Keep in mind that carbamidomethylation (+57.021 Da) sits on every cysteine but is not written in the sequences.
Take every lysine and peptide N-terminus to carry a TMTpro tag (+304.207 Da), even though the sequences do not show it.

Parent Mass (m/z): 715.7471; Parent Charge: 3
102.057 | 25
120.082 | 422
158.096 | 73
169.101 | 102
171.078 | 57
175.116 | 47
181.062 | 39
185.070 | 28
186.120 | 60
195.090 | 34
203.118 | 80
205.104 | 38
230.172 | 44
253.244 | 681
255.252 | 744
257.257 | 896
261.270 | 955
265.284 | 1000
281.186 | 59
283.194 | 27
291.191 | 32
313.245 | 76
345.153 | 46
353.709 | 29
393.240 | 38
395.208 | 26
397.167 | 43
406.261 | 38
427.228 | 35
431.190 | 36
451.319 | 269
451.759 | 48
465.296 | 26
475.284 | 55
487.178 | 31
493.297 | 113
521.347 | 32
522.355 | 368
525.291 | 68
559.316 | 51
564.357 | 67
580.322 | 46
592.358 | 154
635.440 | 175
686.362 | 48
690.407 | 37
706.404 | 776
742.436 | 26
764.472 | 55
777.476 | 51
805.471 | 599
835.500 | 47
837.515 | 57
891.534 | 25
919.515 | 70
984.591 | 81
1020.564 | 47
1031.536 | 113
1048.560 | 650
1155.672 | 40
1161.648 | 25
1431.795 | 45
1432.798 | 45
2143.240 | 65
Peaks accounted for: y1 +K = 451.319, y2 +A = 522.355, y3 +I = 635.440, y5 +MA = 837.515, y6 +F = 984.591, b1 +T = 406.261, b2 +S = 493.297, b3 +V = 592.358, b4 +N = 706.404, b5 +V = 805.471, b6 +N = 919.515, b7 +E = 1048.560, b8 +I = 1161.648, b2-H2O = 475.284, b7-NH3 = 1031.536, a2 = 465.296, a5 = 777.476, a7 = 1020.564, int(VNVN) = 427.228, imm(F) = 120.082
Matches:
1. TSVNVNEIFMAIAK, probability 99%
Theoretical neutral mass: 2144.2161 Da
Bond coverage: 12 of 13
Protein match: small monomeric GTPase (Rab5a, G3H8L7)
Protein positions: 166-179
Organism: Cricetulus griseus

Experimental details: Sample from Cricetulus griseus. Digestion enzyme: trypsin. Instrument = timsTOF Pro.